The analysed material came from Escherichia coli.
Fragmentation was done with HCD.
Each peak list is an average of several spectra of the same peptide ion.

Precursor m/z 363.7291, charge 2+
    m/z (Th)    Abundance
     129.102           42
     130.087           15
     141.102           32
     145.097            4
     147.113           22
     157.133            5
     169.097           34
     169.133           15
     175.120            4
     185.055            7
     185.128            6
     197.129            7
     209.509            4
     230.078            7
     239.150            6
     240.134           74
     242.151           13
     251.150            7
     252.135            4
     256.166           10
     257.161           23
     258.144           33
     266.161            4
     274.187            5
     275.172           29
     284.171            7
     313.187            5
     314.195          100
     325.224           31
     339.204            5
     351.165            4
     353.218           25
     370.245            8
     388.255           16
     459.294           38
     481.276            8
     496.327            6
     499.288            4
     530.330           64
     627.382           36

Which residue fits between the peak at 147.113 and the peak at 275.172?
With a residue mass of 128.059, glutamine (Q) matches the gap of 128.059.

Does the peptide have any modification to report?
No modifications to list.

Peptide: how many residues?
Residue count: 7.

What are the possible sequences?
VPAAIQK
Posterior probability: 0.99

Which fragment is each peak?
| m/z | ion |
|---|---|
| 314.195 | y6++ |
| 240.134 | internal-PAA |
| 530.330 | y5 |
| 129.102 | y1-H2O |
| 459.294 | y4 |
| 627.382 | y6 |
| 169.097 | internal-PA |
| 258.144 | y2-NH3 |
| 141.102 | internal-PA-CO |
| 275.172 | y2 |
| 353.218 | internal-PAAI |
| 257.161 | y2-H2O |
| 147.113 | y1 |
| 388.255 | y3 |
| 130.087 | y1-NH3 |
| 169.133 | a2 |
| 242.151 | internal-IQ |
| 256.166 | internal-AAI |
| 370.245 | y3-H2O |
| 481.276 | internal-PAAIQ |
| 197.129 | b2 |
| 185.128 | internal-AI |
| 313.187 | internal-AIQ |
| 157.133 | internal-AI-CO |
| 339.204 | b4 |

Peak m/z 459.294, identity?
It is y4 at m/z 459.294: the last 4 residues (AIQK), charge 1+.

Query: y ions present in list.
y1, y2, y3, y4, y5 and y6.

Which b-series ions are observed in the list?
b2 and b4.